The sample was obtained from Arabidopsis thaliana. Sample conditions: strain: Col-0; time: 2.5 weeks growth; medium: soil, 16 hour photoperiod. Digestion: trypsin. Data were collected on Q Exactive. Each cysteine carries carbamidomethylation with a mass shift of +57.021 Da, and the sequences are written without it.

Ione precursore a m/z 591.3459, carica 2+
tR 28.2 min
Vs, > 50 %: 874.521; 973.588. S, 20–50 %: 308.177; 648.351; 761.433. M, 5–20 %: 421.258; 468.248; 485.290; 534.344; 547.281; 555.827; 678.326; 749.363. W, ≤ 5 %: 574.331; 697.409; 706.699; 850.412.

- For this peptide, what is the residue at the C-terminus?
  Arginine [R].

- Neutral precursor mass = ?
  1180.677 Da, from (m/z − 1.00728) × 2.

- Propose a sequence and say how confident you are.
  AHVLLYPGGVR - near certain

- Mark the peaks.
  y5 = 485.29 | y6 = 648.35 | y7 = 761.43 | y8 = 874.52 | y9 = 973.59 | y10²⁺ = 555.83 | b3 = 308.18 | b4 = 421.26 | b5 = 534.34 | b6 = 697.41

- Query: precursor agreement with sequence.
  A theoretical m/z of 591.3431 puts the error at +4.7 ppm.

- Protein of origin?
  Phytyl ester synthase 2, chloroplastic (PES2, Q9LW26), residues 519 to 529; number of other genes with the same peptide: 10.

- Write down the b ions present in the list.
  b3, b4, b5 and b6.